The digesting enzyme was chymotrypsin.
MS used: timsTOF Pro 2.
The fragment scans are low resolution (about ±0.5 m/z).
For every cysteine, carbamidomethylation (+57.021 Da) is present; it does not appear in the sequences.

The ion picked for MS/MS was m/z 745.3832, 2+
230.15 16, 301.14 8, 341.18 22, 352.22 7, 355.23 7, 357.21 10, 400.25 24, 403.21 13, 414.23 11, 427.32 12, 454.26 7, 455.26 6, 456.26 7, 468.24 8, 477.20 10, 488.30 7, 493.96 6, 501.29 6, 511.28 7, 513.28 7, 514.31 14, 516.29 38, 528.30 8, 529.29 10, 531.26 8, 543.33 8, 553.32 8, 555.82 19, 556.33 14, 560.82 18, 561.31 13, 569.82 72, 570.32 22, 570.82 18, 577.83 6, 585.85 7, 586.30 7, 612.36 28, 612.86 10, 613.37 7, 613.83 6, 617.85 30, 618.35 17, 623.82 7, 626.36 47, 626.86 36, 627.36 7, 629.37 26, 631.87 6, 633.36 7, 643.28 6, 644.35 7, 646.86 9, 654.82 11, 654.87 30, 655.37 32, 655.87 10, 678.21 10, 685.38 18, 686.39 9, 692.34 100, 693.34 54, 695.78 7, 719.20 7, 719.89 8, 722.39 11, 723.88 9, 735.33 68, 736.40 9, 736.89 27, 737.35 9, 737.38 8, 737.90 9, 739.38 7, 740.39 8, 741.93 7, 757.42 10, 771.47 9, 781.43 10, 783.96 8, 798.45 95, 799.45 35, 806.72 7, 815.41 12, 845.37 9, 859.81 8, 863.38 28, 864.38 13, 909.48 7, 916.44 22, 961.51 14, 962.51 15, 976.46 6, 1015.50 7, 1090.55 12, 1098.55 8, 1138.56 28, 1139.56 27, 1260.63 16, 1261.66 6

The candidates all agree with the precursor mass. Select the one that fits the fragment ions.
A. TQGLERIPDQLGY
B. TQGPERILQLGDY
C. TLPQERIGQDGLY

Option A: TQGLERIPDQLGY.

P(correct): 99%
Marked peaks:
230.15	b2+
352.22	y3+
400.25	b4+
501.29	a5+
511.28	b5-H2O+
529.29	b5+
569.82	b10++
626.36	b11++
654.87	b12++
685.38	b6+
686.39	b6+ iso1
692.34	y6+
693.34	y6+ iso1
781.43	b7-NH3+
798.45	b7+
799.45	b7+ iso1
961.51	y8+
1090.55	y9+
1138.56	b10+
1260.63	y11+
1261.66	y11+ iso1